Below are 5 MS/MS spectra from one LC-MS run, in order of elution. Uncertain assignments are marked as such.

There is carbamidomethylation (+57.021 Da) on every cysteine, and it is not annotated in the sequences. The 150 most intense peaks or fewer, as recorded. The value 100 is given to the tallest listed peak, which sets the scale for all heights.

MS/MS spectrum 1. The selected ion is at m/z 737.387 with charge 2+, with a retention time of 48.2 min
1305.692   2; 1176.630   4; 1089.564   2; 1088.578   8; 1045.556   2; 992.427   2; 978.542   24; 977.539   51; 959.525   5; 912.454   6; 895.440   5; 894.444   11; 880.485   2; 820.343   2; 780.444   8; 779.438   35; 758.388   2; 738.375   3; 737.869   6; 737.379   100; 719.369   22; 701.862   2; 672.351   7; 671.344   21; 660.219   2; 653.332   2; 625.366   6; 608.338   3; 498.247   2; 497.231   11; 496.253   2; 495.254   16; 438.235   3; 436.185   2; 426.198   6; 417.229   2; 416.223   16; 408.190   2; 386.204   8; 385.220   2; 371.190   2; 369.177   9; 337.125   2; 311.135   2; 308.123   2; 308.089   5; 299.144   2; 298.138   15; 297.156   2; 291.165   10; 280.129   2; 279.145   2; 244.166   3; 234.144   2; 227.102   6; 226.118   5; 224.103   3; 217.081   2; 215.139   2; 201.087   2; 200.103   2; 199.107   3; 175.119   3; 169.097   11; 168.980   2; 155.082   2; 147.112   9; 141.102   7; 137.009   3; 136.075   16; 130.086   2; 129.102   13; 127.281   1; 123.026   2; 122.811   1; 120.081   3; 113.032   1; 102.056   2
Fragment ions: 147.112 = y(1); 625.366 = y(7); 779.438 = y(9); 880.485 = y(10); 977.539 = y(11); 1176.630 = y(13); 1305.692 = y(14); 653.332 = y(14)++; 701.862 = y(15)++; 169.097 = b(2); 298.138 = b(3); 369.177 = b(4); 497.231 = b(5); 129.102 = y(1)-H2O; 130.086 = y(1)-NH3; 608.338 = y(7)-NH3; 959.525 = y(11)-H2O; 1088.578 = y(12)-NH3; 280.129 = b(3)-H2O; 141.102 = a(2); 155.082 = PG internal; 199.107 = PT internal; 200.103 = AQ internal; 201.087 = Q[Deamidated]A internal; 226.118 = QP internal; 227.102 = PQ[Deamidated] internal; 297.156 = AQP internal; 426.198 = PQ[Deamidated]AQ internal; 299.144 = b(3) isotope; 780.444 = y(9) isotope; 978.542 = y(11) isotope
Leading candidate: APQ[Deamidated]AQPTPGPGPAGVK
Match probability: 99%
Explained intensity: 45%
Neutral mass: 1472.759 Da

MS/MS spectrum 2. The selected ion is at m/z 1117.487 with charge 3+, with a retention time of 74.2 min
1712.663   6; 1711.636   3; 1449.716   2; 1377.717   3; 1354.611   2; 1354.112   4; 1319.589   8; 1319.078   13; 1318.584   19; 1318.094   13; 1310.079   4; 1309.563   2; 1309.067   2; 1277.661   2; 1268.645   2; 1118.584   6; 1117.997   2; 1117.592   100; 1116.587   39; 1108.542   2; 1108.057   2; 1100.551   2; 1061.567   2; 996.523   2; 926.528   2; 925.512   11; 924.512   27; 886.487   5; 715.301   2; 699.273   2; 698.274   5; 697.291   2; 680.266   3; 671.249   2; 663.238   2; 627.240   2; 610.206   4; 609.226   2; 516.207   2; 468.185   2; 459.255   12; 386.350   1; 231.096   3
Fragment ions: 459.255 = y(4); 924.512 = y(9); 1061.567 = y(10); 1377.717 = y(13); 1318.094 = y(24)++; 231.096 = b(2); 516.207 = b(5); 715.301 = b(7); 1309.067 = y(24)-H2O++; 627.240 = b(6)-NH3; 697.291 = b(7)-H2O; 698.274 = b(7)-NH3; 671.249 = PGEEEE internal; 699.273 = b(7)-NH3 isotope; 925.512 = y(9) isotope; 1309.563 = y(24)-H2O++ isotope; 1318.584 = y(24)++ isotope; 1319.078 = y(24)++ 2nd isotope; 1319.589 = y(24)++ 3rd isotope
Leading candidate: TEGNNQAPGEEEEEEEEATNTHPPASLPSQK isolated at M+1
Match probability: 35%
Competing matches: TEGNNQAPGEEEEEEEEATN[Deamidated]THPPASLPSQK, 20%; something else, 45%
Either deamidation, or the instrument picked a heavier isotope.
Neutral mass: 3349.439 Da (M+1 peak)

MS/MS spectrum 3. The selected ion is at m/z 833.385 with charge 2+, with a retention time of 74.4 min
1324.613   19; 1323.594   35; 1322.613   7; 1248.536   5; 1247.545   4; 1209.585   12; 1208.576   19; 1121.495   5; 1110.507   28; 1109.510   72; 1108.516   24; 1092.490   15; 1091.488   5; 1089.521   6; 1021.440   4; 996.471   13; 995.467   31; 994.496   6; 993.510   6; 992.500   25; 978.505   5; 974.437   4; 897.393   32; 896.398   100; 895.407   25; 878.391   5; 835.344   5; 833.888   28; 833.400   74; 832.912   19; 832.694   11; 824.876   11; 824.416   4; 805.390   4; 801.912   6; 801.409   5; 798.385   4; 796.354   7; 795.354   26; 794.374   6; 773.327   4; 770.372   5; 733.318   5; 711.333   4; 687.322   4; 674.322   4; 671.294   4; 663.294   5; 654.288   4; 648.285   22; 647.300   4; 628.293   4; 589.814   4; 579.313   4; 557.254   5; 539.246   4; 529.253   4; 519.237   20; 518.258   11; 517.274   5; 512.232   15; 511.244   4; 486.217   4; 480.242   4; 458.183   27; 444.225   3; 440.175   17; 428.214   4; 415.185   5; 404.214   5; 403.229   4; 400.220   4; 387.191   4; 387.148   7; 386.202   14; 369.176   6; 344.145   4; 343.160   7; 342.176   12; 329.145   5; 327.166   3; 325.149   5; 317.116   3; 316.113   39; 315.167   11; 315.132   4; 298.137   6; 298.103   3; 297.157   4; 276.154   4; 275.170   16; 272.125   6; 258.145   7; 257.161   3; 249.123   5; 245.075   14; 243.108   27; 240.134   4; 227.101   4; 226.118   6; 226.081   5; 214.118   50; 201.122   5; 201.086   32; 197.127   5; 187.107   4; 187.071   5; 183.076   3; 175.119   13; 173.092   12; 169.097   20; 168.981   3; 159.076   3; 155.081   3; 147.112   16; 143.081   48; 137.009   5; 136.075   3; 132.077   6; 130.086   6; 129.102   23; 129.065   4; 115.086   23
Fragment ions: 147.112 = y(1); 275.170 = y(2); 404.214 = y(3); 519.237 = y(4); 648.285 = y(5); 795.354 = y(6); 896.398 = y(7); 995.467 = y(8); 1109.510 = y(9); 1208.576 = y(10); 1323.594 = y(11); 143.081 = b(2); 214.118 = b(3); 343.160 = b(4); 458.183 = b(5); 557.254 = b(6); 671.294 = b(7); 770.372 = b(8); 129.102 = y(1)-H2O; 130.086 = y(1)-NH3; 257.161 = y(2)-H2O; 258.145 = y(2)-NH3; 386.202 = y(3)-H2O; 387.191 = y(3)-NH3; 878.391 = y(7)-H2O; 1091.488 = y(9)-H2O; 1092.490 = y(9)-NH3; 325.149 = b(4)-H2O; 440.175 = b(5)-H2O; 539.246 = b(6)-H2O; 115.086 = a(2); 315.167 = a(4); 824.876 = precursor-NH3++; 173.092 = AE-CO internal; 183.076 = AE-H2O internal; 201.086 = AE internal; 201.122 = VT internal; 245.075 = ED internal; 249.123 = TF internal; 272.125 = AAE internal; 298.103 = AED-H2O internal; 316.113 = AED internal; 329.145 = DVN internal; 344.145 = EDV internal; 387.148 = AAED internal; 428.214 = DVNV internal; 317.116 = AED internal isotope; 796.354 = y(6) isotope; 996.471 = y(8) isotope; 1110.507 = y(9) isotope; 1209.585 = y(10) isotope
Leading candidate: AAAEDVNVTFEDQ[Deamidated]QK
Match probability: 60%
Competing matches: AAAEDVNVTFEDQQ[Deamidated]K, 40%
These differ only in where the modification sits.
Neutral mass: 1664.755 Da

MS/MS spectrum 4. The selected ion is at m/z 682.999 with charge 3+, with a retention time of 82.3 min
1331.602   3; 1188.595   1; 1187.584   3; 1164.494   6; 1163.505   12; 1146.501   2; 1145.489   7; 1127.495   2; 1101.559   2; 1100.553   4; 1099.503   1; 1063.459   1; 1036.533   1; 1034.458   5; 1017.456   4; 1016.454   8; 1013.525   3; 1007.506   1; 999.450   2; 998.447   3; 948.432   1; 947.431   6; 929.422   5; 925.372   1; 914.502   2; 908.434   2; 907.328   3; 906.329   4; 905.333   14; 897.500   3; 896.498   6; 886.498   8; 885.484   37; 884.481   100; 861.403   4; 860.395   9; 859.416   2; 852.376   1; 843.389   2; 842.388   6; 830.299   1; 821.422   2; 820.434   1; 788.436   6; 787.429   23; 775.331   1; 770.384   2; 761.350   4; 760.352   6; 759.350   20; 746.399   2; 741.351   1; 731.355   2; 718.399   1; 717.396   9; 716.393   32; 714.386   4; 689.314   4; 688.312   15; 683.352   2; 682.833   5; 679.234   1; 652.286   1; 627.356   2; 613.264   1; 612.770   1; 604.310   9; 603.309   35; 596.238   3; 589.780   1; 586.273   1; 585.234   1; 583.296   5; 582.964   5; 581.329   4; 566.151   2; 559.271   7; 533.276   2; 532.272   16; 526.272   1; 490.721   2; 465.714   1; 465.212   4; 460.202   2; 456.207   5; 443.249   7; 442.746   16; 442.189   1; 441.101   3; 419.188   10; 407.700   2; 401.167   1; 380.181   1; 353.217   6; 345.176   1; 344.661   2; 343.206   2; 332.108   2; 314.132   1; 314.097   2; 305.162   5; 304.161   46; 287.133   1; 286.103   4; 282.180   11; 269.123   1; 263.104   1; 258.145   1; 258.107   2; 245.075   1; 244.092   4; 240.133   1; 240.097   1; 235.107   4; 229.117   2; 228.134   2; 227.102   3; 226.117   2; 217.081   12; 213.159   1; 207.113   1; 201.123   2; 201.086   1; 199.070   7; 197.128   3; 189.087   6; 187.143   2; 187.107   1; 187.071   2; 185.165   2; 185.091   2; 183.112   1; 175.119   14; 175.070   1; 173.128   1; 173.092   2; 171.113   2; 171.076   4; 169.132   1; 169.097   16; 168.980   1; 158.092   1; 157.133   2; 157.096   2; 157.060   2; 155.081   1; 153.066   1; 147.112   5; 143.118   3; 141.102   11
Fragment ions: 175.119 = y(1); 304.161 = y(2); 419.188 = y(3); 532.272 = y(4); 603.309 = y(5); 716.393 = y(6); 787.429 = y(7); 884.481 = y(8); 442.746 = y(8)++; 1013.525 = y(9); 1100.553 = y(10); 1187.584 = y(11); 345.176 = b(3); 173.092 = b(3)++; 460.202 = b(4); 559.271 = b(5); 688.312 = b(6); 344.661 = b(6)++; 759.350 = b(7); 380.181 = b(7)++; 860.395 = b(8); 947.431 = b(9); 1034.458 = b(10); 1163.505 = b(11); 1331.602 = b(13); 158.092 = y(1)-NH3; 287.133 = y(2)-NH3; 442.189 = b(4)-H2O; 842.388 = b(8)-H2O; 929.422 = b(9)-H2O; 465.212 = b(9)-H2O++; 1016.454 = b(10)-H2O; 1145.489 = b(11)-H2O; 731.355 = a(7); 141.102 = PA-CO internal; 157.060 = SS-H2O internal; 169.097 = PA internal; 171.076 = TS-H2O internal; 175.070 = SS internal; 189.087 = TS internal; 199.070 = TD-H2O internal; 201.086 = EA internal; 201.123 = VE-CO internal; 217.081 = TD internal; 227.102 = Q[Deamidated]P internal; 229.117 = VE internal; 245.075 = DE internal; 282.180 = PAL internal; 314.097 = TDD-H2O internal; 314.132 = SQ[Deamidated]P internal; 332.108 = TDD internal; 353.217 = PALA internal; 401.167 = SSQ[Deamidated]P internal; 581.329 = PALALD internal; 305.162 = y(2) isotope; 443.249 = y(8)++ isotope; 465.714 = b(9)-H2O++ isotope; 533.276 = y(4) isotope; 604.310 = y(5) isotope; 689.314 = b(6) isotope; 717.396 = y(6) isotope; 718.399 = y(6) 2nd isotope; 760.352 = b(7) isotope; 761.350 = b(7) 2nd isotope; 788.436 = y(7) isotope; 843.389 = b(8)-H2O isotope; 861.403 = b(8) isotope; 885.484 = y(8) isotope; 948.432 = b(9) isotope; 1017.456 = b(10)-H2O isotope; 1101.559 = y(10) isotope; 1146.501 = b(11)-H2O isotope; 1188.595 = y(11) isotope
Leading candidate: KTDDVEATSSQ[Deamidated]PALALDER
Match probability: 99%
Explained intensity: 77%
Neutral mass: 2045.975 Da

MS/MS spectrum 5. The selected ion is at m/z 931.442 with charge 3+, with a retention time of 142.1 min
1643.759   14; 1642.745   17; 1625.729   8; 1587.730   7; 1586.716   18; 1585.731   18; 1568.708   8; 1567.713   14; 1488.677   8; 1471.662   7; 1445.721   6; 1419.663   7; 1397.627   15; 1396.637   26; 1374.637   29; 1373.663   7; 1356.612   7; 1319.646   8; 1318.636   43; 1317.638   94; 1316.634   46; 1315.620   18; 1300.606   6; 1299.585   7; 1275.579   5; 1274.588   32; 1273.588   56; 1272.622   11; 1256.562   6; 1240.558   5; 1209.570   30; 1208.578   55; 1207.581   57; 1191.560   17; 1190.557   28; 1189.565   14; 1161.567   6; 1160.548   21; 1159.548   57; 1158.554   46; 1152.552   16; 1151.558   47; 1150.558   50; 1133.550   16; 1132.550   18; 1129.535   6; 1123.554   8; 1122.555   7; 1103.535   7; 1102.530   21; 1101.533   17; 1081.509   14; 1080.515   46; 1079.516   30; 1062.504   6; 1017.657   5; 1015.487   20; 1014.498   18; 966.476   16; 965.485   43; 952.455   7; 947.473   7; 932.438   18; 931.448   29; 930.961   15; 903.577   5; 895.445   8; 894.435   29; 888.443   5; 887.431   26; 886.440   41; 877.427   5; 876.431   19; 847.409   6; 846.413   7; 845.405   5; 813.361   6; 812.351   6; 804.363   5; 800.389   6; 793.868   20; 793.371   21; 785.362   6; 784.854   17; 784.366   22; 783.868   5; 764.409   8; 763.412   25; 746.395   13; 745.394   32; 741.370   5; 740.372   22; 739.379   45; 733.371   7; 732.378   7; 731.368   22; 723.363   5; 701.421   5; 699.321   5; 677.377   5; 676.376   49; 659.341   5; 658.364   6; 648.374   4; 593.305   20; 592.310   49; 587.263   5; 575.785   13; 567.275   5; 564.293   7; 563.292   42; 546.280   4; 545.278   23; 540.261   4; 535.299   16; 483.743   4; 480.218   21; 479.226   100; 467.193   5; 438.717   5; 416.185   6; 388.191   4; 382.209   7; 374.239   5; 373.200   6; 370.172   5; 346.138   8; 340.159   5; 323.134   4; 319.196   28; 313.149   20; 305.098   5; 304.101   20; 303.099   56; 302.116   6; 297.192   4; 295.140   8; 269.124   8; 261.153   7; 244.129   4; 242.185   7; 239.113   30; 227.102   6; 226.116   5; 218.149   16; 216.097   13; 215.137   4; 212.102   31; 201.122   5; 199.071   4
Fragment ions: 218.149 = y(2); 319.196 = y(3); 479.226 = y(4); 592.310 = y(5); 739.379 = y(6); 886.440 = y(7); 1014.498 = y(8); 1101.533 = y(9); 1158.554 = y(10); 1273.588 = y(11); 1374.637 = y(12); 1488.677 = y(13); 1585.731 = y(14); 793.371 = y(14)++; 1642.745 = y(15); 239.113 = b(2); 563.292 = b(6); 676.376 = b(7); 763.412 = b(8); 382.209 = b(8)++; 894.435 = b(9); 965.485 = b(10); 1079.516 = b(11); 540.261 = b(11)++; 1150.558 = b(12); 575.785 = b(12)++; 1207.581 = b(13); 201.122 = y(2)-NH3; 1256.562 = y(11)-NH3; 1356.612 = y(12)-H2O; 1471.662 = y(13)-NH3; 1567.713 = y(14)-H2O; 784.366 = y(14)-H2O++; 784.854 = y(14)-NH3++; 1625.729 = y(15)-NH3; 813.361 = y(15)-NH3++; 1240.558 = y(24)-NH3++; 545.278 = b(6)-H2O; 658.364 = b(7)-H2O; 745.394 = b(8)-H2O; 373.200 = b(8)-H2O++; 876.431 = b(9)-H2O; 438.717 = b(9)-H2O++; 947.473 = b(10)-H2O; 1062.504 = b(11)-NH3; 1132.550 = b(12)-H2O; 567.275 = b(12)-NH3++; 1189.565 = b(13)-H2O; 1190.557 = b(13)-NH3; 535.299 = a(6); 212.102 = PN internal; 216.097 = NT internal; 226.116 = AGP internal; 269.124 = GPN internal; 295.140 = PNT-H2O internal; 313.149 = PNT internal; 340.159 = NAGP internal; 370.172 = GPNT internal; 546.280 = b(6)-H2O isotope; 564.293 = b(6) isotope; 677.377 = b(7) isotope; 746.395 = b(8)-H2O isotope; 764.409 = b(8) isotope; 785.362 = y(14)-NH3++ isotope; 793.868 = y(14)++ isotope; 877.427 = b(9)-H2O isotope; 895.445 = b(9) isotope; 1102.530 = y(9) isotope; 1103.535 = y(9) 2nd isotope; 1133.550 = b(12)-H2O isotope; 1151.558 = b(12) isotope; 1152.552 = b(12) 2nd isotope; 1159.548 = y(10) isotope; 1160.548 = y(10) 2nd isotope; 1191.560 = b(13)-NH3 isotope; 1208.578 = b(13) isotope; 1274.588 = y(11) isotope; 1568.708 = y(14)-H2O isotope; 1643.759 = y(15) isotope
Leading candidate: HTGPGILSMANAGPNTN[Deamidated]GSQFFICTAK
Match probability: 90%
Competing matches: HTGPGILSMANAGPNTNGSQ[Deamidated]FFICTAK, 10%
These differ only in where the modification sits.
Explained intensity: 64%
Neutral mass: 2791.304 Da

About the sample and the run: The study covers Macaca mulatta and Rattus norvegicus. Sample conditions: material: dorsolateral prefrontal cortex; time: 15.5 years of age; age group: young; extract: heat-stable fraction, total lysate (unenriched). Proteins were proteolysed with trypsin. Measurements were performed with Q Exactive as the instrument.